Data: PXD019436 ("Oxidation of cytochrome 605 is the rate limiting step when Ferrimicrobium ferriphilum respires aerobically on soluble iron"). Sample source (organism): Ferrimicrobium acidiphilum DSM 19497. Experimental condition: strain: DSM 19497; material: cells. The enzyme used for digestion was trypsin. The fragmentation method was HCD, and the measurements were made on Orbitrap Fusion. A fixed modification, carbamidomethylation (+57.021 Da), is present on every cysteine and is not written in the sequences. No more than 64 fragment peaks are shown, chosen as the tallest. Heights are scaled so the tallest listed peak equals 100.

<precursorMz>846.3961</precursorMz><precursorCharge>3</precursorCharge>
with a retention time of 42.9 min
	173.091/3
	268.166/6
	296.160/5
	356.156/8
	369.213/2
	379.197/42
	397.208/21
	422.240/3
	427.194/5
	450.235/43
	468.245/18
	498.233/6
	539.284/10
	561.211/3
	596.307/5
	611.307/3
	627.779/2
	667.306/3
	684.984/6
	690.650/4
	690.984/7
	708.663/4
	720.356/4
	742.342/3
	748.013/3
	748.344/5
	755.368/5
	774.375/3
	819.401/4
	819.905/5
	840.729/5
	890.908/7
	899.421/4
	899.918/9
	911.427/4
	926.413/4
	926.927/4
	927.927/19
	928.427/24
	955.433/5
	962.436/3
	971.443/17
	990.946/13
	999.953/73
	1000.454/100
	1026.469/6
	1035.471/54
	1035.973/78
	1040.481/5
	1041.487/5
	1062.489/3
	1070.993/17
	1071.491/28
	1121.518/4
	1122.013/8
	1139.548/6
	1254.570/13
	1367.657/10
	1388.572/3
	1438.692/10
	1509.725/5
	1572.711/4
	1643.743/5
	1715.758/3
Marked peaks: 356.156: y3, 427.194: y4, 498.233: y5, 611.307: y6, 774.375: y7, 911.427: y8, 1040.481: y9, 1139.548: y10, 1254.570: y11, 1367.657: y12, 1438.692: y13, 1509.725: y14, 755.368: y14^2, 819.401: y15^2, 899.421: y16^2, 927.927: y17^2, 971.443: y18^2, 999.953: y19^2, 1035.471: y20^2, 1070.993: y21^2, 1121.518: y22^2, 748.013: y22^3, 296.160: b3, 397.208: b4, 468.245: b5, 539.284: b6, 596.307: b7, 890.908: y16-NH3^2, 962.436: y18-H2O^2, 990.946: y19-H2O^2, 1026.469: y20-H2O^2, 1062.489: y21-NH3^2, 379.197: b4-H2O, 450.235: b5-H2O, 955.433: b19-NH3^2, 268.166: a3, 369.213: a4, 840.729: precursor-NH3^3, 173.091: internal TA, 748.344: y22^3 isotope, 819.905: y15^2 isotope, 899.918: y16^2 isotope, 928.427: y17^2 isotope, 1000.454: y19^2 isotope, 1035.973: y20^2 isotope, 1041.487: y9 isotope, 1071.491: y21^2 isotope, 1122.013: y22^2 isotope
Candidate peptides:
- (-17.03)-QAITAAGSGCQAALDVEHYLAAHEA, probability 0.99
Backbone bonds with an ion: 20 of 24; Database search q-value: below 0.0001; From protein: Thioredoxin reductase (trxB, A0A0D8FW26); Position in protein: 297-321; Residues whose order the peaks leave open: Q1-I3, H23-A25